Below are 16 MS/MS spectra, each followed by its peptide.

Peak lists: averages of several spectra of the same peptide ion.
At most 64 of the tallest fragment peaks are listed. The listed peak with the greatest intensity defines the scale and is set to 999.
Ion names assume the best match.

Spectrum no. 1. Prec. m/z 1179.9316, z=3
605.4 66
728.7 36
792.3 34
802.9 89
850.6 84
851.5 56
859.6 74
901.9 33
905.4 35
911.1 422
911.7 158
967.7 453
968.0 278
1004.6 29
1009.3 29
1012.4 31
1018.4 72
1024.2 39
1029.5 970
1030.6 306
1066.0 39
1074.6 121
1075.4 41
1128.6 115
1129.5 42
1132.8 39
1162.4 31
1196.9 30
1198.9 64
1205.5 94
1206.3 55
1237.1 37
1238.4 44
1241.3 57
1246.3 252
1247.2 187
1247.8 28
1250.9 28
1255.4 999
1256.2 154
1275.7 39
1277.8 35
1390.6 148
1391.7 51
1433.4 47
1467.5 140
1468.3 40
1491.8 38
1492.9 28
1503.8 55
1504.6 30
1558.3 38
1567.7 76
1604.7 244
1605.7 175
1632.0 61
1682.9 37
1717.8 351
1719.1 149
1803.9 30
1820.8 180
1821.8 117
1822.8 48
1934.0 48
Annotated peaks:
y(5): 605.4
y(9): 1029.5
y(10) +V: 1128.6
y(11) +F: 1275.7
y(12) +D: 1390.6
y(13) +I: 1503.8
y(16) +PGY: 1820.8
y(16)++: 911.1
y(17) +L: 1934.0
y(17)++: 967.7
y(18)++ +I: 1024.2
b(14): 1604.7
b(14)++: 802.9
b(15) +L: 1717.8
b(15)++: 859.6
b(19)++: 1074.6
b(21)++ +DF: 1205.5
b(22)++ +V: 1255.4
b(26)++: 1467.5
b(29)++ +SLE: 1632.0
y(9)-NH3: 1012.4
y(16)-H2O++: 901.9
b(15)-H2O++: 850.6
b(22)-H2O++: 1246.3
b(28)-H2O++: 1558.3
y(9) isotope: 1030.6
y(10) isotope: 1129.5
y(12) isotope: 1391.7
b(14) isotope: 1605.7
y(16) isotope: 1821.8
ID: HNFQGGLTFNDFLILPGYIDFVPNNVSLETR
Probability correct: 90%
Chemical formula: C164H241N41O47
Source protein: Inosine-5'-monophosphate dehydrogenase (gua1, O14344)
Residues whose order the peaks leave open: H1-L13, P16-Y18, P23-V26, S27-E29, T30-R31

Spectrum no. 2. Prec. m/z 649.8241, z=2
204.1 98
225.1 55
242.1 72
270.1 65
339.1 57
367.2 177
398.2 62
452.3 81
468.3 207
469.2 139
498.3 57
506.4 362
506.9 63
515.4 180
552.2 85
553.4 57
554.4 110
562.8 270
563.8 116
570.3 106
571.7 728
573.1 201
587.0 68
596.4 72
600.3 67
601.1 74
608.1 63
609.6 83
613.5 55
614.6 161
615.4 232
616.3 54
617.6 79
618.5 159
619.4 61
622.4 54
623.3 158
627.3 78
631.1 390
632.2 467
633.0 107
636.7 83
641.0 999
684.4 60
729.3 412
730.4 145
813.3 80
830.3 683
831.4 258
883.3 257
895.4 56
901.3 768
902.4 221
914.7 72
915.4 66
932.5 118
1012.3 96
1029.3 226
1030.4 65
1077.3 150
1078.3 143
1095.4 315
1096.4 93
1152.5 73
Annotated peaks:
y(2) +GK: 204.1
y(3) +Y: 367.2
y(4) +T: 468.3
y(5) +M[Oxidation]: 615.4
y(6) +N: 729.3
y(7) +T: 830.3
y(8) +A: 901.3
y(9) +Q: 1029.3
y(9)++: 515.4
y(10)++ +L: 571.7
b(3) +GVL: 270.1
b(4) +Q: 398.2
b(6) +AT: 570.3
b(7) +N: 684.4
b(9) +M[Oxidation]T: 932.5
b(10) +Y: 1095.4
b(11) +G: 1152.5
y(8)-H2O: 883.3
y(9)-H2O++: 506.4
b(5)-NH3: 452.3
b(6)-H2O: 552.2
b(9)-NH3: 915.4
a(3): 242.1
b(8)-H2O or y(7)-NH3: 813.3
prec-H2O++: 641.0
y(5) isotope: 616.3
y(6) isotope: 730.4
y(8) isotope: 902.4
y(9) isotope: 1030.4
b(10) isotope: 1096.4
ID: GVLQATNM[Oxidation]TYGK
Probability correct: 99%
Chemical formula: C55H91N15O19S
Source protein: Dolichyl-diphosphooligosaccharide--protein glycosyltransferase subunit wbp1 (wbp1, O59866)
Residues whose order the peaks leave open: G1-V2

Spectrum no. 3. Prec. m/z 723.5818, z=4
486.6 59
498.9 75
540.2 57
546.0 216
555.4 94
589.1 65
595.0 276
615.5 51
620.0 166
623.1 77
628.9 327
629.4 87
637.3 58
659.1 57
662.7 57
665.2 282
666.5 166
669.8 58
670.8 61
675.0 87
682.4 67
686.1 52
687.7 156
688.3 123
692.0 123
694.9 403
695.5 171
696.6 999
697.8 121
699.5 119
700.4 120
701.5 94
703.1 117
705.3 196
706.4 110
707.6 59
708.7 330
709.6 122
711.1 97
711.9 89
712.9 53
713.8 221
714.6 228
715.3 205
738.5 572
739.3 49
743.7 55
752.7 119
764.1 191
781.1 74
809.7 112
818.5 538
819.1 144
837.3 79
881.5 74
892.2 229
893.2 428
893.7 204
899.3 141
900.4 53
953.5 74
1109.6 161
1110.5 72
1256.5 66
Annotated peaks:
y(5): 615.5
y(12)++: 666.5
y(13)++ +G: 694.9
y(14)++ +S: 738.5
y(15)++ +C[Carbamidomethyl]: 818.5
y(15)+++: 546.0
y(16)++ +F: 892.2
y(18)+++ +PL: 665.2
y(24)+++: 893.2
b(6): 699.5
b(8) +SL: 899.3
b(10) +PL: 1109.6
b(10)++: 555.4
b(11) +F: 1256.5
b(11)++: 628.9
b(12)++ +C[Carbamidomethyl]: 708.7
b(13)++ +S: 752.7
b(14)++ +G: 781.1
b(8) isotope: 900.4
b(10) isotope: 1110.5
ID: DVSYHPSLPLFC[Carbamidomethyl]SGSDDGDVQVFHGR
Probability correct: 99%
Chemical formula: C126H183N35O42S
Source protein: Ribosome biogenesis protein erb1 (erb1, O74399)
Residues whose order the peaks leave open: D1-V2, S3-P6, S7-L8, P9-L10, S15-Q21, V22-R26

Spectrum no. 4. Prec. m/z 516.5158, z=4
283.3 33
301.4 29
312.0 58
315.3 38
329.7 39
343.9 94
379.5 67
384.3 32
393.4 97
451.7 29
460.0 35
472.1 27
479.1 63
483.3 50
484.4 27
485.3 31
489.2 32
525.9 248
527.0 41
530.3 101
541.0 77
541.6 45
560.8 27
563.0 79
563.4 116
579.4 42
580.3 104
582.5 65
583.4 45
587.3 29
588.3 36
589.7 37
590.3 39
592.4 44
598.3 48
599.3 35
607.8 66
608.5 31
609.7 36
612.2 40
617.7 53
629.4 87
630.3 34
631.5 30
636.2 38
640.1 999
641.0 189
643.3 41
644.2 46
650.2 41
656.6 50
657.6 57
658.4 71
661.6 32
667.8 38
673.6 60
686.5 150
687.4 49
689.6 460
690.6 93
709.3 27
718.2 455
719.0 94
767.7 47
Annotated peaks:
y(9)++: 525.9
y(11)++ +DL: 640.1
y(12)++ +V: 689.6
y(13)++ +G: 718.2
b(5): 530.3
b(6) +V: 629.4
b(7) +G: 686.5
b(7)++: 343.9
b(8)++ +V: 393.4
b(6) isotope: 630.3
b(7) isotope: 687.4
ID: AHSSM[Oxidation]VGVDLPRVSGFLM[Oxidation]K
Probability correct: 99%
Chemical formula: C89H147N25O27S2
Source protein: Phosphoglycerate kinase (pgk1, O60101)
Residues whose order the peaks leave open: A1-M5, D9-L10, P11-K19

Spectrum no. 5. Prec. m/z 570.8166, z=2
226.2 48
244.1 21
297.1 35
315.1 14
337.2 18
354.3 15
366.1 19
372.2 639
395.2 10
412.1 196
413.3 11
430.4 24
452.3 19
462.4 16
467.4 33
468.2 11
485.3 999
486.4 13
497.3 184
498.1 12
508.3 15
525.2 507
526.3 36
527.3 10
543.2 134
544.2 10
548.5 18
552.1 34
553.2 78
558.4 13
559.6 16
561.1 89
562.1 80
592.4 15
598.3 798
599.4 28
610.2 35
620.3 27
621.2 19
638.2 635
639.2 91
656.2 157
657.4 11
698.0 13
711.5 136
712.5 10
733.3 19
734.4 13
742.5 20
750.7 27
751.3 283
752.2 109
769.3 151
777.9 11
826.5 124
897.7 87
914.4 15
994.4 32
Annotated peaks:
y(3) +PQK: 372.2
y(4) +L: 485.3
y(5) +I: 598.3
y(6) +I: 711.5
y(7) +D: 826.5
y(8) +A: 897.7
b(2) +EN: 244.1
b(5) +ADI: 543.2
b(6) +I: 656.2
b(7) +L: 769.3
b(9) +PQ: 994.4
y(4)-H2O: 467.4
y(9)-H2O++: 497.3
b(2)-H2O: 226.2
b(3)-H2O: 297.1
b(4)-H2O: 412.1
b(5)-H2O: 525.2
b(6)-H2O: 638.2
b(7)-H2O: 751.3
b(4)-H2O isotope: 413.3
y(4)-H2O isotope: 468.2
y(4) isotope: 486.4
b(5) isotope: 544.2
y(5) isotope: 599.4
b(6)-H2O isotope: 639.2
y(6) isotope: 712.5
b(7)-H2O isotope: 752.2
ID: ENADIILPQK
Probability correct: 99%
Chemical formula: C50H85N13O17
Source protein: tRNA-specific adenosine deaminase subunit tad2 (tad2, O94642)
Residues whose order the peaks leave open: E1-N2, P8-Q9

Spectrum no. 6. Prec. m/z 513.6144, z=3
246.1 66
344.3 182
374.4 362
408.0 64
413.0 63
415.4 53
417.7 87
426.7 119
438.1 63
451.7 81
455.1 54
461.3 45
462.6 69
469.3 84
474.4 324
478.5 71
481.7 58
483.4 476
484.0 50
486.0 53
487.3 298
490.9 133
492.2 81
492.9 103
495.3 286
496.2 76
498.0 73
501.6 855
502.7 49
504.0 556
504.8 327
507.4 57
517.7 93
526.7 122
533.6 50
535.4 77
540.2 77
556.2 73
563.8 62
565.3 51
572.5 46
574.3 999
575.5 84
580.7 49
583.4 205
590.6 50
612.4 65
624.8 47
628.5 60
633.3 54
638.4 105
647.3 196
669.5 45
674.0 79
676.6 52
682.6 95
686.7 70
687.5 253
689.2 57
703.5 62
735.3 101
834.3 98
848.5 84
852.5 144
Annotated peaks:
y(2) +AR: 246.1
y(3) +Q: 374.4
y(4) +L: 487.3
y(5) +S: 574.3
y(6) +L: 687.5
y(6)++: 344.3
b(8): 852.5
b(9)++ +L: 483.4
b(10)++ +S: 526.7
b(11)++ +L: 583.4
b(12)++ +Q: 647.3
y(4)-H2O: 469.3
y(6)-H2O: 669.5
b(9)-H2O++: 474.4
b(12)-H2O++: 638.4
ID: ENHTAVSILSLQAR
Probability correct: 99%
Chemical formula: C65H111N21O22
Source protein: Peroxisome assembly protein 12 (pex12, Q8TFH8)
Residues whose order the peaks leave open: E1-I8, A13-R14

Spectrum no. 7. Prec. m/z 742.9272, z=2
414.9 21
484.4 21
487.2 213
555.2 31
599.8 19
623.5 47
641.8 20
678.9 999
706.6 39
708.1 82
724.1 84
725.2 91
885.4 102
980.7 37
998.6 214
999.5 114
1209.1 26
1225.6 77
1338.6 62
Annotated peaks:
y(9): 998.6
y(12)++ +PNF: 678.9
b(12): 1225.6
b(13) +L: 1338.6
y(9)-H2O: 980.7
b(5) or y(4): 487.2
b(9) or y(8): 885.4
y(9) isotope: 999.5
ID: GAPNFLADVLNLLK
Probability correct: 90%
Chemical formula: C69H113N17O19
Source protein: ATPase synthesis protein 25, mitochondrial (atp25, Q09726)
Residues whose order the peaks leave open: G1-A2, P3-F5, L6-L12

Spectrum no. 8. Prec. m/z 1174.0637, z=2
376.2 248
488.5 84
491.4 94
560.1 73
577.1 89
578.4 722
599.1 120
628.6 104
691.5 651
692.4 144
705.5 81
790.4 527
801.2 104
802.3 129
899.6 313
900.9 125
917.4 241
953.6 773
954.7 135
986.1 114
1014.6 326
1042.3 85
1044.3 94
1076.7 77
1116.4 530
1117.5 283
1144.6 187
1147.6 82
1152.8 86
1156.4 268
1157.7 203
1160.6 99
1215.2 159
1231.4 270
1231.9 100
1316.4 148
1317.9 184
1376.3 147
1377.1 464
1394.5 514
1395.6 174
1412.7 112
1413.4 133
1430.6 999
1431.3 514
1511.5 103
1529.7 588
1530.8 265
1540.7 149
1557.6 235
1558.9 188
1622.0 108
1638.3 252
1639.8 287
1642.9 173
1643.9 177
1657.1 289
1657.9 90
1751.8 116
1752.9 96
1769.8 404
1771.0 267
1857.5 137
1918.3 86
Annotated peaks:
y(3) +NSR: 376.2
y(4) +D: 491.4
y(5) +S: 578.4
y(6) +L: 691.5
y(7) +V: 790.4
y(8) +Y: 953.6
y(9) +Y: 1116.4
y(11) +EA: 1316.4
y(12) +N: 1430.6
y(13) +V: 1529.7
y(14) +L: 1642.9
b(5): 577.1
b(6) +Q: 705.5
b(8) +LV: 917.4
b(10) +NE: 1160.6
b(11) +A: 1231.4
b(12) +Y: 1394.5
b(13) +Y: 1557.6
b(15) +VL: 1769.8
y(12)-H2O: 1412.7
b(7)-NH3: 801.2
b(8)-H2O: 899.6
b(13)-NH3: 1540.7
b(14)-NH3: 1639.8
b(15)-H2O: 1751.8
b(9)-NH3 or y(17)-H2O++: 1014.6
y(6) isotope: 692.4
y(8) isotope: 954.7
y(9) isotope: 1117.5
b(12) isotope: 1395.6
y(13) isotope: 1530.8
y(14) isotope: 1643.9
b(15)-H2O isotope: 1752.9
ID: ATEQFQLVNEAYYVLSDNSR
Probability correct: 99%
Chemical formula: C103H155N27O36
Source protein: Uncharacterized J domain-containing protein C63.13 (SPCC63.13, Q9Y7T9)
Residues whose order the peaks leave open: A1-F5, N18-R20

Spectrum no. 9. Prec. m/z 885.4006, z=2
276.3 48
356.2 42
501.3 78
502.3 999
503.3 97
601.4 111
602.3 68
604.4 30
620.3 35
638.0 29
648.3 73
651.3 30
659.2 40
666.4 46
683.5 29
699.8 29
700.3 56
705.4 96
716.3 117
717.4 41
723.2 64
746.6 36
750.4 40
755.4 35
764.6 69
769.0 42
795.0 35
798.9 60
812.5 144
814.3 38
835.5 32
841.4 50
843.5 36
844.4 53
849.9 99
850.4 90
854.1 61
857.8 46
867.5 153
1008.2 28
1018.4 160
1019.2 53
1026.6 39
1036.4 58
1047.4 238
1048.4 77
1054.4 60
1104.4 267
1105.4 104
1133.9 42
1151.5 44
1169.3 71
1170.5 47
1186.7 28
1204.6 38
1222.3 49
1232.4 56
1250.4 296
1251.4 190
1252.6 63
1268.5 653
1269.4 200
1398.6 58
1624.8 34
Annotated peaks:
y(4): 502.3
y(5) +V: 601.4
y(6) +D: 716.3
y(9) +PSF: 1047.4
y(10) +G: 1104.4
y(12) +M[Oxidation]F: 1398.6
y(12)++: 699.8
b(6): 723.2
b(9) +PSF: 1054.4
b(10) +D: 1169.3
b(11) +V: 1268.5
b(5)-H2O: 648.3
b(9)-H2O: 1036.4
b(10)-H2O: 1151.5
b(11)-H2O: 1250.4
y(4) isotope: 503.3
y(6) isotope: 717.4
y(9) isotope: 1048.4
y(10) isotope: 1105.4
b(10) isotope: 1170.5
b(11) isotope: 1269.4
ID: EIEM[Oxidation]FGPSFDVPEEK
Probability correct: 99%
Chemical formula: C79H116N16O28S
Source protein: Putative leucine--tRNA ligase, cytoplasmic (lrs1, Q10490)
Residues whose order the peaks leave open: E1-E3, M4-F5, P7-F9, P12-K15

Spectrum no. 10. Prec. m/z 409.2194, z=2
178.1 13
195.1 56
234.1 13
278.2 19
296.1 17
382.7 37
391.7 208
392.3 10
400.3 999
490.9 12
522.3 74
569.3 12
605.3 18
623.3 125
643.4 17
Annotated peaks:
y(4): 522.3
y(5) +T: 623.3
b(2) +GH: 195.1
b(3) +T: 296.1
prec-H2O++: 400.3
ID: GHTSIFR
Probability correct: 99%
Chemical formula: C36H56N12O10
Source protein: Pyruvate kinase (pyk1, Q10208)
Residues whose order the peaks leave open: G1-H2, S4-R7

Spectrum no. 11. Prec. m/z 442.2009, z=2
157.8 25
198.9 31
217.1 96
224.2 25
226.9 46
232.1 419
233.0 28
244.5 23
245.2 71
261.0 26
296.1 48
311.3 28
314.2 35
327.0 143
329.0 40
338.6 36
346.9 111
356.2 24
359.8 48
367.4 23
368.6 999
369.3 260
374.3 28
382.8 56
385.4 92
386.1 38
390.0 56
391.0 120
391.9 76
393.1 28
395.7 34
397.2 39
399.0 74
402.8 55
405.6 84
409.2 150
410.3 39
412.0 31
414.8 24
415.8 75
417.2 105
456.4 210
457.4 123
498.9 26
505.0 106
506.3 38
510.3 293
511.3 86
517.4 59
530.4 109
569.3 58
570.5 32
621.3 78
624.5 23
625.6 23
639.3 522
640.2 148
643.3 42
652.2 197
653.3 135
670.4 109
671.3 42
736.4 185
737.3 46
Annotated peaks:
y(2) +GR: 232.1
y(4) +YD: 510.3
y(5) +E: 639.3
y(6) +P: 736.4
y(6)++: 368.6
b(2) +FP: 245.2
b(3) +E: 374.3
b(5) +YD: 652.2
y(5)-H2O: 621.3
b(3)-H2O: 356.2
a(2): 217.1
y(4) isotope: 511.3
y(5) isotope: 640.2
y(6) isotope: 737.3
ID: FPEYDGR
Probability correct: 99%
Chemical formula: C40H54N10O13
Source protein: Tripeptidyl-peptidase 2 homolog (tpp2, Q9UT05)
Residues whose order the peaks leave open: Y4-D5, G6-R7

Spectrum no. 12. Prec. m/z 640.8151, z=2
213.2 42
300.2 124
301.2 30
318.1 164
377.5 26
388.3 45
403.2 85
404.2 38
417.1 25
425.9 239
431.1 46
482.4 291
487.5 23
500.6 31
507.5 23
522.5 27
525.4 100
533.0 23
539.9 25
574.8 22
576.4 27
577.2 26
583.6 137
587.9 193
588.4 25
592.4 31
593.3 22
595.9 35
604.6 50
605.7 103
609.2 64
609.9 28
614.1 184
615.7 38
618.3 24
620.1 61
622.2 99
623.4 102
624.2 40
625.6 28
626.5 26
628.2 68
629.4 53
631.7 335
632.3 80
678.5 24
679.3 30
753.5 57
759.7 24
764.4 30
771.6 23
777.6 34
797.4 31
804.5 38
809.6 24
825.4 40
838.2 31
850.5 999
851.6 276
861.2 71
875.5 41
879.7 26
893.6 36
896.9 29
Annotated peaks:
y(3) +NVR: 388.3
y(4) +H: 525.4
y(6) +DL: 753.5
y(7) +P: 850.5
y(7)++: 425.9
y(8)++ +I: 482.4
y(10)++ +SD: 583.6
b(3) +DSD: 318.1
b(3)-H2O: 300.2
b(8)-H2O: 875.5
a(4): 403.2
prec-H2O++: 631.7
y(7) isotope: 851.6
ID: DSDIPDLHNVR
Probability correct: 99%
Chemical formula: C53H85N17O20
Source protein: Brix domain-containing protein C1B9.03c (SPAC1B9.03c, O14206)
Residues whose order the peaks leave open: S2-D3, D6-L7, N9-R11

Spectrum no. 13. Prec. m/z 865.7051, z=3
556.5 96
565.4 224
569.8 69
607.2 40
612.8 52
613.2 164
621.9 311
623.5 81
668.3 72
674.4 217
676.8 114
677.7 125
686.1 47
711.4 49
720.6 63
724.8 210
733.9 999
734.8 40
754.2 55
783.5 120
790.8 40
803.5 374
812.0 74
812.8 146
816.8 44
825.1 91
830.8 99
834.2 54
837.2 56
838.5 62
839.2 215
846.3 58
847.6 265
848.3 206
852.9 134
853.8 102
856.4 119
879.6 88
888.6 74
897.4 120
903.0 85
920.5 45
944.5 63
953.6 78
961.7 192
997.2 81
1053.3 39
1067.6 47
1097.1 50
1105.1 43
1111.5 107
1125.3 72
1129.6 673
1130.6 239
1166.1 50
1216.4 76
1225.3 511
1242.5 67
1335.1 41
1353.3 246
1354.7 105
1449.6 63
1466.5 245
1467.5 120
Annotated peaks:
y(6): 674.4
y(7) +E: 803.5
y(10) +PTQ: 1129.6
y(10)++: 565.4
y(11) +L: 1242.5
y(11)++: 621.9
y(12)++ +Q: 686.1
y(15)++ +M[Oxidation]AS: 838.5
y(16)++ +E: 903.0
b(11): 1353.3
b(12) +L: 1466.5
b(12)++: 733.9
b(16)++: 961.7
y(10)-H2O: 1111.5
b(11)-H2O++: 668.3
b(12)-H2O++: 724.8
b(10) or b(21)++: 1225.3
y(10) isotope: 1130.6
b(12) isotope: 1467.5
ID: DC[Carbamidomethyl]QNC[Carbamidomethyl]LEM[Oxidation]ASQLPTQEPTEAEK
Probability correct: 90%
Chemical formula: C103H167N29O43S3
Source protein: Uncharacterized RNA-binding protein C4F6.14 (SPBC4F6.14, O74400)
Residues whose order the peaks leave open: D1-L6, M8-S10, P13-Q15, P17-K22

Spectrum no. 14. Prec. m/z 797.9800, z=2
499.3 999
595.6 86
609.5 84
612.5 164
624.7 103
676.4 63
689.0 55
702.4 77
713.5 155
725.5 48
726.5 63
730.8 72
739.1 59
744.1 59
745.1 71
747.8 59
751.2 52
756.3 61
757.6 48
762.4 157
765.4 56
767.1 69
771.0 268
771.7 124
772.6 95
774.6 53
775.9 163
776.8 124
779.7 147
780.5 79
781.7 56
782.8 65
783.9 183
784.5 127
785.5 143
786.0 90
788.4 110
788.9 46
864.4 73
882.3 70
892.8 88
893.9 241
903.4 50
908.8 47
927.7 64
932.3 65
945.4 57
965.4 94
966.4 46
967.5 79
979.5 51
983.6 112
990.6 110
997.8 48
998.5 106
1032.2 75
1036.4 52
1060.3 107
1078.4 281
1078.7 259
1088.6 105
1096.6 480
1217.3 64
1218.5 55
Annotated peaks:
y(4): 499.3
y(5) +L: 612.5
y(6) +T: 713.5
y(9) +ADV: 998.5
b(10): 983.6
b(11) +L: 1096.6
b(8)-H2O: 765.4
b(9)-H2O: 864.4
b(11)-H2O: 1078.7
ID: IIIGSIADVTLPVQR
Probability correct: 90%
Chemical formula: C72H127N19O21
Source protein: Uncharacterized protein C630.07c (SPAC630.07c, Q9UUH5)
Residues whose order the peaks leave open: I1-I6, A7-V9, P12-R15

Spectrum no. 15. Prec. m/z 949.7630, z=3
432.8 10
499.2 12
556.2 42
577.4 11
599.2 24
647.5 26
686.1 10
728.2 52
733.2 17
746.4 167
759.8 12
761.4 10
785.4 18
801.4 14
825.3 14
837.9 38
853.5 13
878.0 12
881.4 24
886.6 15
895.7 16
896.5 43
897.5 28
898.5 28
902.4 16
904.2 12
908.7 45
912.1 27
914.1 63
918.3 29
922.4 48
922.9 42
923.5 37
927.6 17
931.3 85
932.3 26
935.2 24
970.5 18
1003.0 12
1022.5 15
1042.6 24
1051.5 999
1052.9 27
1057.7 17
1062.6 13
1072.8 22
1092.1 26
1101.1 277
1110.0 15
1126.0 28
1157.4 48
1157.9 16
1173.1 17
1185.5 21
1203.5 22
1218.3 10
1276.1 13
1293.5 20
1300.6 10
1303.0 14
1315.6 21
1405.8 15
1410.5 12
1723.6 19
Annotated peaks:
y(10): 1185.5
y(14)++: 837.9
y(16)++ +GE: 931.3
y(19)++ +PGS: 1051.5
y(20)++ +V: 1101.1
y(21)++ +I: 1157.4
b(6): 647.5
b(7) +V: 746.4
y(8)-NH3: 918.3
y(19)-H2O++: 1042.6
y(20)-H2O++: 1092.1
ID: GFESIIVPGSGEPNYDSYENDPFASR
Probability correct: 90%
Chemical formula: C126H179N31O45
Source protein: Probable U3 small nucleolar RNA-associated protein 7 (utp7, Q9P4X3)
Residues whose order the peaks leave open: G1-I5, P8-S10, G11-E12, P13-D16, S17-R26

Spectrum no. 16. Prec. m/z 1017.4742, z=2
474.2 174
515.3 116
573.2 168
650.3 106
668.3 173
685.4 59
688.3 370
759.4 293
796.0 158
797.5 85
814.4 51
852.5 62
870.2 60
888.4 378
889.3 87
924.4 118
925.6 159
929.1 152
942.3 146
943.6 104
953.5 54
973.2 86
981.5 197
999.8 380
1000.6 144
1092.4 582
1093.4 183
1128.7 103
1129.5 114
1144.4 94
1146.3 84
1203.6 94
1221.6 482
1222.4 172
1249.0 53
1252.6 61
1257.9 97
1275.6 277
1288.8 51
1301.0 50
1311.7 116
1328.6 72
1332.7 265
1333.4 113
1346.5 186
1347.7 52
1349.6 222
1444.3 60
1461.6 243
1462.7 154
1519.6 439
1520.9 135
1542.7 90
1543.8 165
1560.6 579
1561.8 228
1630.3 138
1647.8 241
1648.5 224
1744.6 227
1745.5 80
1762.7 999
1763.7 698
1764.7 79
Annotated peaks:
y(4): 474.2
y(5) +V: 573.2
y(6) +D: 688.3
y(7) +A: 759.4
y(8) +E: 888.4
y(10) +GF: 1092.4
y(11) +E: 1221.6
y(12) +Q: 1349.6
y(14) +GL: 1519.6
y(15) +E: 1648.5
b(5): 515.3
b(7) +GL: 685.4
b(9) +QE: 942.3
b(11) +GF: 1146.3
b(12) +E: 1275.6
b(13) +A: 1346.5
b(14) +D: 1461.6
b(15) +V: 1560.6
b(16) +S: 1647.8
b(17) +D: 1762.7
y(8)-H2O: 870.2
b(7)-NH3: 668.3
b(9)-H2O: 924.4
b(10)-H2O: 981.5
b(11)-NH3: 1129.5
b(13)-H2O: 1328.6
b(15)-H2O: 1542.7
b(15)-NH3: 1543.8
b(17)-H2O or y(16)-NH3: 1744.6
y(8) isotope: 889.3
y(10) isotope: 1093.4
y(11) isotope: 1222.4
b(13) isotope: 1347.7
b(17) isotope: 1763.7
ID: ASNLEGLQEGFEADVSDPR
Probability correct: 99%
Chemical formula: C85H132N24O34
Source protein: Pre-rRNA-processing protein esf1 (esf1, O74828)
Residues whose order the peaks leave open: A1-L4, G6-L7, G10-F11, P18-R19

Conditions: The material is from Schizosaccharomyces pombe. Frag. method: CID. Low-resolution MS/MS; allow 0.5 m/z on fragment masses.